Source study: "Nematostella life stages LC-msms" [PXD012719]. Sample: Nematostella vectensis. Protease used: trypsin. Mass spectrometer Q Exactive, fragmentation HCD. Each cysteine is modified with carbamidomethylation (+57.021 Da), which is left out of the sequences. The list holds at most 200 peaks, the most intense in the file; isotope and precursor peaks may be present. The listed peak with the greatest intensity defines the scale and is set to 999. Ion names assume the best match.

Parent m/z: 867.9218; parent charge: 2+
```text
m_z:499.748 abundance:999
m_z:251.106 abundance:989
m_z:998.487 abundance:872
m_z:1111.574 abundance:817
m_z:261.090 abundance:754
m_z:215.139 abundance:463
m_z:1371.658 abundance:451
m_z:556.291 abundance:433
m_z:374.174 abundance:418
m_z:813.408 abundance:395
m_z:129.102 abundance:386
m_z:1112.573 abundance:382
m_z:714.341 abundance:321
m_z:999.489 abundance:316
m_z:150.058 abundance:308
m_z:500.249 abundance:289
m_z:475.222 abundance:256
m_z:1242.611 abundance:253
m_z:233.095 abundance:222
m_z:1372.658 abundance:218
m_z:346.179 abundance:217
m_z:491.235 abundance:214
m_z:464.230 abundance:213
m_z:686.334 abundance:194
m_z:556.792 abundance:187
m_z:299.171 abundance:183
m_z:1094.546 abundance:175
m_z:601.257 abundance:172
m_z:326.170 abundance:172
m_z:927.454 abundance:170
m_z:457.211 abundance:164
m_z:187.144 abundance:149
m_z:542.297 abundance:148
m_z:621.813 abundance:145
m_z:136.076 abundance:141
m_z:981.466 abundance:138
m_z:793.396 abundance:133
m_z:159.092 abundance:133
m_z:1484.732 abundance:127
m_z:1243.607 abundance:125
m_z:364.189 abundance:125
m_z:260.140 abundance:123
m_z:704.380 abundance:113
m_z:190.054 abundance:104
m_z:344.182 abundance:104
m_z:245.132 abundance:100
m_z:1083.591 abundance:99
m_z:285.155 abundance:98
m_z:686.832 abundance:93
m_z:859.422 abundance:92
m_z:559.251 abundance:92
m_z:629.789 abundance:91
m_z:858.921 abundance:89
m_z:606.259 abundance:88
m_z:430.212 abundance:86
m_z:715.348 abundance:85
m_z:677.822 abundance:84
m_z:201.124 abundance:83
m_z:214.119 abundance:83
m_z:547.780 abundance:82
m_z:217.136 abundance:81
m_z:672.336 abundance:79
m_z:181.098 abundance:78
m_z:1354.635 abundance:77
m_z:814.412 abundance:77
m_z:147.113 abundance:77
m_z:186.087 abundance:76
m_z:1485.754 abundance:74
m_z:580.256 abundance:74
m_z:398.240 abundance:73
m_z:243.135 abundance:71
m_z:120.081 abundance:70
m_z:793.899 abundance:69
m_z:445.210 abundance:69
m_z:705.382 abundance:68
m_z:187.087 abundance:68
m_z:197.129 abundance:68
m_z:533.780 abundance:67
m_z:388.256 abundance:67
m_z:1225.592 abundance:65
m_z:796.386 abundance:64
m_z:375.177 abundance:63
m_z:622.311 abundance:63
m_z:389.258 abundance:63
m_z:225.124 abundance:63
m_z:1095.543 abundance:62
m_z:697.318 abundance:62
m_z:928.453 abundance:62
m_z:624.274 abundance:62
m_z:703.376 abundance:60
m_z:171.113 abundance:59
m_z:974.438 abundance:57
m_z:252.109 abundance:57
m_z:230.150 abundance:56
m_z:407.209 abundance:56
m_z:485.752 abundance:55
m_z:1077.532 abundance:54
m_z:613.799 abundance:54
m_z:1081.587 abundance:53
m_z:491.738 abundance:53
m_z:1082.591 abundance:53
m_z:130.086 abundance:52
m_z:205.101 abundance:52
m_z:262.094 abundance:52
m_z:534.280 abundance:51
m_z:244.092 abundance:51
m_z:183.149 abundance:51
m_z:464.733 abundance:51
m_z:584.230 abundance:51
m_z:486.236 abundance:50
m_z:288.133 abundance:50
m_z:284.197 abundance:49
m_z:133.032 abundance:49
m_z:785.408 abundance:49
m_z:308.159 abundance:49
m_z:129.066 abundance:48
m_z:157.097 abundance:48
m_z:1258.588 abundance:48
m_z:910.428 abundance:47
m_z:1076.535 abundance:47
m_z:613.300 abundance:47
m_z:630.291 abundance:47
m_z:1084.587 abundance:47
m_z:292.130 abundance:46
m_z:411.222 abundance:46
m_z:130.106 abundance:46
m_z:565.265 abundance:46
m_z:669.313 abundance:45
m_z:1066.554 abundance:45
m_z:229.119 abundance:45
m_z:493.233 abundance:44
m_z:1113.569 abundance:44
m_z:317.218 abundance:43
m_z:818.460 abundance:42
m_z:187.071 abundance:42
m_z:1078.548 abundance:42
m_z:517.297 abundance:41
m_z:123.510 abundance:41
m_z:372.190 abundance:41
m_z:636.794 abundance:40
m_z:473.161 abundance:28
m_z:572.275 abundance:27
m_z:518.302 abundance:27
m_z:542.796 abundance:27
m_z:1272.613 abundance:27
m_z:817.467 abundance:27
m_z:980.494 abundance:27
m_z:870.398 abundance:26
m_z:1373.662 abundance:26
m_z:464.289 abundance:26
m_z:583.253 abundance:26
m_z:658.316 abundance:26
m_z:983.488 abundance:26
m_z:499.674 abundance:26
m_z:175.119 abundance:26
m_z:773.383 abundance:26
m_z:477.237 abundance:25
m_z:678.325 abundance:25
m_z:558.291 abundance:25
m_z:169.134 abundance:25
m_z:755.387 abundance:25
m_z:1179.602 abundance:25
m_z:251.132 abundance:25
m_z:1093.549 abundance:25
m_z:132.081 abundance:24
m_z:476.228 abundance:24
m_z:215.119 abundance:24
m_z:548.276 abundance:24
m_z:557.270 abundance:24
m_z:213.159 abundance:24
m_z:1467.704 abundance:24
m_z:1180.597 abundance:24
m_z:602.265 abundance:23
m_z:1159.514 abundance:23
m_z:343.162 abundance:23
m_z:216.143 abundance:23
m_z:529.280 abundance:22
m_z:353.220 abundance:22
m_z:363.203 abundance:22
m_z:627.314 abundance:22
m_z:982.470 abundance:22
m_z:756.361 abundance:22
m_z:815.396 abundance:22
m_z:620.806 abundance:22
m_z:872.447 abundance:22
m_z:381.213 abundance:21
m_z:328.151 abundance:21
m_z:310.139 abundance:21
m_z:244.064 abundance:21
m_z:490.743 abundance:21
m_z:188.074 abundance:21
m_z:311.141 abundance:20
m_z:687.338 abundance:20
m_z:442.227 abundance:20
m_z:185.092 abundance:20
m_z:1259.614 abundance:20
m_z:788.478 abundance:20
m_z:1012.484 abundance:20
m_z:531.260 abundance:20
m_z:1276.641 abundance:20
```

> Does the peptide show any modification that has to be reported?
No, none.

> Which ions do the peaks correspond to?
y1 at 150.06, y2 at 251.11, y3 at 364.19, y4 at 493.23, y5 at 624.27, b3 at 372.19, b4 at 486.24, b5 at 601.26, b6 at 714.34, b7 at 813.41, b7++ at 407.21, b8 at 927.45, b8++ at 464.23, b9 at 998.49, b9++ at 499.75, b10 at 1111.57, b10++ at 556.29, b11 at 1242.61, b11++ at 621.81, b12 at 1371.66, b12++ at 686.33, b13 at 1484.73, b14++ at 793.40, y2-H2O at 233.10, y3-H2O at 346.18, y4-H2O at 475.22, y5-H2O at 606.26, b5-H2O at 583.25, b5-NH3 at 584.23, b6-NH3 at 697.32, b7-NH3 at 796.39, b8-NH3 at 910.43, b9-NH3 at 981.47, b9-H2O++ at 490.74, b9-NH3++ at 491.24, b10-NH3 at 1094.55, b10-NH3++ at 547.78, b11-NH3 at 1225.59, b11-NH3++ at 613.30, b12-NH3 at 1354.64, b12-NH3++ at 677.82, b13-NH3 at 1467.70, precursor-H2O++ at 858.92, int. NA at 186.09, int. LT-CO at 187.14, int. LT-H2O at 197.13, int. DI-CO at 201.12, int. IV at 213.16, int. VN at 214.12, int. LT at 215.14, int. IM-CO at 217.14, int. EL-H2O at 225.12, int. DI at 229.12, int. EL at 243.14, int. NE at 244.09, int. IM at 245.13, int. ME at 261.09, int. VNA at 285.16, int. NAI at 299.17, int. ELT-H2O at 326.17, int. NDI at 343.16, int. ELT at 344.18, int. IME at 374.17, int. IVNA at 398.24, int. NAIM at 430.21, int. NDIV at 442.23, int. AIME at 445.21, int. NEND at 473.16, int. LT M+1 at 216.14, y2 M+1 at 252.11, int. ME M+1 at 262.09, int. IME M+1 at 375.18, b8++ M+1 at 464.73, y4-H2O M+1 at 476.23, b9-NH3++ M+1 at 491.74, b9++ M+1 at 500.25, b10++ M+1 at 556.79, b5 M+1 at 602.27, b11-NH3++ M+1 at 613.80, b11++ M+1 at 622.31, b12-NH3++ M+1 at 678.33, b12++ M+1 at 686.83, b12++ M+2 at 687.34, b6 M+1 at 715.35, b14++ M+1 at 793.90, b7 M+1 at 814.41, precursor-H2O++ M+1 at 859.42, b8 M+1 at 928.45, b9-NH3 M+1 at 982.47, b9 M+1 at 999.49, b10-NH3 M+1 at 1095.54, b10 M+1 at 1112.57, b10 M+2 at 1113.57, b11 M+1 at 1243.61, b12 M+1 at 1372.66, b12 M+2 at 1373.66

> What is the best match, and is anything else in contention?
KNENDIVNAIMELTM
P(correct): 99%

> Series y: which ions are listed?
y1, y2, y3, y4 and y5.

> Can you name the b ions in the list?
b3, b4, b5, b6, b7, b8, b9, b10, b11, b12, b13 and b14.